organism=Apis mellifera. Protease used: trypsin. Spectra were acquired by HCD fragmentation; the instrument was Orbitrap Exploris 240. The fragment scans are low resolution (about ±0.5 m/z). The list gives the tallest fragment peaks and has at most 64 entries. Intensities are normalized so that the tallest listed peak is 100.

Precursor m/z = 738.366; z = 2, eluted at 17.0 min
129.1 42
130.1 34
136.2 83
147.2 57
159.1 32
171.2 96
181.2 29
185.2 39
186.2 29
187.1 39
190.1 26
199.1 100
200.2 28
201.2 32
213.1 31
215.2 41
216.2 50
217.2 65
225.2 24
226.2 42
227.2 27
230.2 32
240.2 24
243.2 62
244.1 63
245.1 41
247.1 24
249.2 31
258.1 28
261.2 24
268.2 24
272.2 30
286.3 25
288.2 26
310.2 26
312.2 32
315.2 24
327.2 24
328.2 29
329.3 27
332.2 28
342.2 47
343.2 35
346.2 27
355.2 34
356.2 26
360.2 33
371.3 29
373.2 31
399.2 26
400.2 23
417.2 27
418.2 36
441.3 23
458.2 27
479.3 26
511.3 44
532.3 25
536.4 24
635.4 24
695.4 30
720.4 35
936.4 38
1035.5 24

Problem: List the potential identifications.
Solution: VVIEVSDSDAENAK (confidence 99%)

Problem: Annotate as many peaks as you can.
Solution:
- b2, 199.1
- a2, 171.2
- y1, 147.2
- y1-H2O, 129.1
- y9, 936.4
- b3, 312.2
- b2-H2O, 181.2
- y3, 332.2
- y5, 532.3
- y3-NH3, 315.2
- y10, 1035.5
- b4, 441.3

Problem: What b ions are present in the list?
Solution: b2, b3 and b4.

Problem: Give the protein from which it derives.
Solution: Nonsense-mediated mRNA decay factor SMG8 (726359, A0A7M7G001), residues 617 to 630.

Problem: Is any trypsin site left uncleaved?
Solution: No site was missed.

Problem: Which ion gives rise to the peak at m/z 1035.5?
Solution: What appears at m/z 1035.5 is y10, namely the last 10 residues (VSDSDAENAK), charge 1+.